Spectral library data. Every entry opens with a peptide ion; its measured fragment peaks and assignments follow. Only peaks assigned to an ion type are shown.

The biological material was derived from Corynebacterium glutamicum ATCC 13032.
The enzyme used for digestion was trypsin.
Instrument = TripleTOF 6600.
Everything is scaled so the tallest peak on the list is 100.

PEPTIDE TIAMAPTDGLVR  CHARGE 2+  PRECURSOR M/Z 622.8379
175.090 18 int(AM-CO)
175.119 35 y1
187.146 100 a2
203.084 11 int(AM)
215.140 63 b2
257.159 10 y2-NH3
268.164 13 b3-H2O
286.179 26 b3
385.174 6 int(APTD)
444.295 49 y4
660.380 18 y6
740.398 4 y7-NH3
757.415 41 y7
811.422 4 y8-NH3
828.458 25 y8
959.492 8 y9
1030.532 30 y10
Posterior probability: 0.99

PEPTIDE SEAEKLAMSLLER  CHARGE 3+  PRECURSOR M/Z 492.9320
104.055 19 immonium M
175.121 43 y1
217.084 29 b2
287.135 19 y2-NH3
304.164 30 y2
417.246 63 y3
442.267 19 int(AEKL)
530.327 43 y4
617.366 90 y5
729.378 24 b7
748.402 69 y6
819.448 100 y7
932.520 63 y8
Posterior probability: 0.90